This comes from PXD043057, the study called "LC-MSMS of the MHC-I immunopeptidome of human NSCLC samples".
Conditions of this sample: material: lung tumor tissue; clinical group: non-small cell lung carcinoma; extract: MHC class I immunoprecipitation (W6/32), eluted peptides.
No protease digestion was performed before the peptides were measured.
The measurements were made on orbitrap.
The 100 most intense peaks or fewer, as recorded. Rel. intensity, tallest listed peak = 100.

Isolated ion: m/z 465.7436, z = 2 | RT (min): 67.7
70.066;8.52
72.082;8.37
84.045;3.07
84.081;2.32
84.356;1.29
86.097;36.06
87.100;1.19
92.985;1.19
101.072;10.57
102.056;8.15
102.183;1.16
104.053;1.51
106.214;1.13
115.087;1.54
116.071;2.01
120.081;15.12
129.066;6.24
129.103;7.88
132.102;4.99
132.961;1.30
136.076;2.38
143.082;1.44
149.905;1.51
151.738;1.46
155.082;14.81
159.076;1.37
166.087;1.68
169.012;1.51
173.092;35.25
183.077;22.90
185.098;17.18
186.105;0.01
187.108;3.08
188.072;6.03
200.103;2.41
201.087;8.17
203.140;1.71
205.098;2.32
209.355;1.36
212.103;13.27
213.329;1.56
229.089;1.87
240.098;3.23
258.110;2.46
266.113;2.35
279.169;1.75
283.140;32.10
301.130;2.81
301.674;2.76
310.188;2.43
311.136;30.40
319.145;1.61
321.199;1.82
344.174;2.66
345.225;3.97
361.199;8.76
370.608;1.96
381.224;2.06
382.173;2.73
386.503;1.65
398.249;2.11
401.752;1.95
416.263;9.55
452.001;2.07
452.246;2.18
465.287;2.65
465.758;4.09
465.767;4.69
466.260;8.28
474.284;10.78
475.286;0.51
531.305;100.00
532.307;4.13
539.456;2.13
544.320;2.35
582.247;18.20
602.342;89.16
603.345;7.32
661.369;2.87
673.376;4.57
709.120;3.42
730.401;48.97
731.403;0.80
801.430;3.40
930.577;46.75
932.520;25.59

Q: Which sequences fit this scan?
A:
1. EAGAAGLRW (almost certain, 99%)

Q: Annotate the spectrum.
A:
84.05	imm. E-H2O
86.10	imm. L/I
87.10	imm. L/I 13C
101.07	int. AG-CO
102.06	a1
115.09	int. AA-CO
129.07	int. AG
143.08	int. AA
173.09	a2
183.08	b2-H2O
200.10	int. AGA
201.09	b2
205.10	y1
240.10	b3-H2O
258.11	b3
301.67	y5++
311.14	b4-H2O
344.17	y2-NH3
361.20	y2
382.17	b5-H2O
398.25	int. AGLR
474.28	y3
475.29	y3 13C
531.31	y4
532.31	y4 13C
602.34	y5
603.35	y5 13C
673.38	y6
730.40	y7
731.40	y7 13C
801.43	y8

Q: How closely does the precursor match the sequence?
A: By calculation the m/z is 465.7432, which means an error of +0.8 ppm.